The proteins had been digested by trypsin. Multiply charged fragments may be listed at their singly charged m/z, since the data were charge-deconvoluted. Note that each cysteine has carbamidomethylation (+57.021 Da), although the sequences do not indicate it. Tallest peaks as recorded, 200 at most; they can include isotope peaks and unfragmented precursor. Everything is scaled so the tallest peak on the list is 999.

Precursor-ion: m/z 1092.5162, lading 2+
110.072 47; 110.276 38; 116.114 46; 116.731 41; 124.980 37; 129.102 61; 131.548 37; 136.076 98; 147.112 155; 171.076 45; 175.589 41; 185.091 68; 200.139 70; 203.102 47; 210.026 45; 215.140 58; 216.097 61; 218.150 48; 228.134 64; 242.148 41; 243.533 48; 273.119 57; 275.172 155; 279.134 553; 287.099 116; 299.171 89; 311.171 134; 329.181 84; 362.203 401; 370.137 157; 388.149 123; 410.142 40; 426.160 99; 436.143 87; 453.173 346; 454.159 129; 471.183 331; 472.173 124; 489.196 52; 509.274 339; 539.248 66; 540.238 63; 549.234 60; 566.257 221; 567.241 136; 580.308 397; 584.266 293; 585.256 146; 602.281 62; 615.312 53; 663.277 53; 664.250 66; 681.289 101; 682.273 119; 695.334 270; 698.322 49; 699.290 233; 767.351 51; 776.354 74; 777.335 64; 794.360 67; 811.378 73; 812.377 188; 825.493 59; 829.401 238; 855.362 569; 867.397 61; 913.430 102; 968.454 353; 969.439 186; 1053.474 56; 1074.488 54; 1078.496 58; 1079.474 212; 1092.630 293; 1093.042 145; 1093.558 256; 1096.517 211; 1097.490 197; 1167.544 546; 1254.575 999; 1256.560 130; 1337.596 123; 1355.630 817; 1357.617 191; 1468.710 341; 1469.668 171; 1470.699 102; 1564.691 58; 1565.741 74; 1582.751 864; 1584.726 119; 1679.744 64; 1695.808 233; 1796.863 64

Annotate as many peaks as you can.
- y1 +K, 147.11
- y2 +A, 218.15
- y3 +G, 275.17
- y4 +S, 362.20
- y5 +F, 509.27
- y6 +A, 580.31
- y7 +D, 695.33
- y8 +C, 855.36
- y9 +L, 968.45
- y10 +Q, 1096.52
- y11 +A, 1167.54
- y11 2+, 584.27
- y12 +S, 1254.58
- y13 +T, 1355.63
- y14 +L, 1468.71
- y15 +N, 1582.75
- y16 +L, 1695.81
- y17 +T, 1796.86
- b3 +DGN, 287.10
- b4 +T, 388.15
- b5 +T, 489.20
- b6 +L, 602.28
- b8 +NL, 829.40
- y1-H2O, 129.10
- y2-H2O, 200.14
- y10-H2O, 1078.50
- y10-NH3, 1079.47
- y10-NH3 2+, 540.24
- y13-H2O, 1337.60
- y15-NH3, 1565.74
- b4-H2O, 370.14
- b5-H2O, 471.18
- b5-NH3, 472.17
- b6-NH3, 585.26
- b7-H2O, 698.32
- b7-NH3, 699.29
- b8-H2O, 811.38
- b8-NH3, 812.38
- b9-NH3, 913.43
- internal TT-H2O, 185.09
- internal TT, 203.10
- internal TL, 215.14
- internal NT, 216.10
- internal LN, 228.13
- internal QL, 242.15
- internal GNT, 273.12
- internal TLN-H2O, 311.17
- internal TLN, 329.18

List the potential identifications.
DGNTTLNLTSAQLCDAFSGAK 99%

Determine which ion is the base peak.
m/z 1254.575 is identified as y12, representing the last 12 residues (SAQLCDAFSGAK), charge 1+.

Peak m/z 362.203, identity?
Assignment for m/z 362.203: y4, i.e. the last 4 residues (SGAK), charge 1+.

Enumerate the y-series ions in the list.
y1, y2, y3, y4, y5, y6, y7, y8, y9, y10, y11, y12, y13, y14, y15, y16 and y17.